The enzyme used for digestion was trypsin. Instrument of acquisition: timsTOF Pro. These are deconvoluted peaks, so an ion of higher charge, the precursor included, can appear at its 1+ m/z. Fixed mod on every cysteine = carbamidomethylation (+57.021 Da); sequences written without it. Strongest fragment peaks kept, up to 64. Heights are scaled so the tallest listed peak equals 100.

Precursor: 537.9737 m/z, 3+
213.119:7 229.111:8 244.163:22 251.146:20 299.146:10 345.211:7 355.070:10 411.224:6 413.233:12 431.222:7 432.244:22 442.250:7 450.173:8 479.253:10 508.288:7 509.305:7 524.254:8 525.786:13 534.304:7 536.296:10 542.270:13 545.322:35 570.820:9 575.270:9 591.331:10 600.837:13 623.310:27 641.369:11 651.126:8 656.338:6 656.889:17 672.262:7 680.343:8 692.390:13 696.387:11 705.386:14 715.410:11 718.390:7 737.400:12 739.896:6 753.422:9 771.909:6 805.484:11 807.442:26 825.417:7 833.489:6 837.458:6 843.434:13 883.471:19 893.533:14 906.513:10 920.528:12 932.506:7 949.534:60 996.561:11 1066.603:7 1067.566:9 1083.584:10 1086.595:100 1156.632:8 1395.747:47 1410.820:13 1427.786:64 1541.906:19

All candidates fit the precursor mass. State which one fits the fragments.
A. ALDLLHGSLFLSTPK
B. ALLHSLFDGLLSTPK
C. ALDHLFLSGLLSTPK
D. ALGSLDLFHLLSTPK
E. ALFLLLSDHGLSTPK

Answer: A

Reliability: 99%
Annotated peaks: 244.16 y2; 345.21 y3; 413.23 b4; 432.24 y4; 534.30 b10(2+); 545.32 y5; 591.33 y11-H2O(2+); 656.89 y12(2+); 692.39 y6; 705.39 y13-H2O(2+); 805.48 y7; 807.44 b8; 920.53 b9; 932.51 y9-NH3; 949.53 y9; 1086.60 y10; 1427.79 y13